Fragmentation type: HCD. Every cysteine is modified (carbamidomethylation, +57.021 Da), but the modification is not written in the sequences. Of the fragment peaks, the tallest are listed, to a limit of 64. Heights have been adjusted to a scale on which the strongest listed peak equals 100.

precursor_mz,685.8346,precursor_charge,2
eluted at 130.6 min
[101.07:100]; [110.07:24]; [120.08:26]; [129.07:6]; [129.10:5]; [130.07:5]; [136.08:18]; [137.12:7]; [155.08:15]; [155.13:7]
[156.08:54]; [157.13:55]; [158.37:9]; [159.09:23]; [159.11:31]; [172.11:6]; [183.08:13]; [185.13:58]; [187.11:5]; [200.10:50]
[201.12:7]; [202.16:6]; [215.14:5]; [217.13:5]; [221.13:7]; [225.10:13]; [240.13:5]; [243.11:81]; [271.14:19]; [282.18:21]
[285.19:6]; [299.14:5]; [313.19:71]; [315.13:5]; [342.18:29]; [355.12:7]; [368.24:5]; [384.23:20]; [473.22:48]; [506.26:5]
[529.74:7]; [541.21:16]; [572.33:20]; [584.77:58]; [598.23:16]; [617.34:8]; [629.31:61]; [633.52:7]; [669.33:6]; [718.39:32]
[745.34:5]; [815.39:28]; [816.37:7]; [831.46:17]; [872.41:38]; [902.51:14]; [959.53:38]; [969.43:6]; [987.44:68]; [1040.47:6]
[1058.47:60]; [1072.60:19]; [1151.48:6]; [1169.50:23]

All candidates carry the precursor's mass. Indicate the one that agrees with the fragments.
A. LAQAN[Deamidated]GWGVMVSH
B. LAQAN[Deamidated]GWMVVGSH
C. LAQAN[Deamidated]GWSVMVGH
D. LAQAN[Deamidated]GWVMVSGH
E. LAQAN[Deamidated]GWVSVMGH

It is A, LAQAN[Deamidated]GWGVMVSH. How many b and y ions match? 13 for A, 11 for B, 10 for C, 10 for D and 10 for E.

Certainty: very high, 99%
Labelled peaks:
- 101.07: imm Q
- 110.07: imm H
- 156.08: y1
- 157.13: a2
- 159.09: imm W
- 159.11: internal VS-CO
- 172.11: internal AQ-CO
- 185.13: b2
- 187.11: internal VS
- 200.10: internal AQ
- 225.10: y2-H2O
- 243.11: y2
- 271.14: internal AQA
- 285.19: a3
- 313.19: b3
- 342.18: y3
- 384.23: b4
- 473.22: y4
- 529.74: y10++
- 584.77: y11-H2O++
- 629.31: y6
- 815.39: y7
- 872.41: y8
- 969.43: y9-H2O
- 987.44: y9
- 1040.47: y10-H2O
- 1058.47: y10
- 1169.50: y11-NH3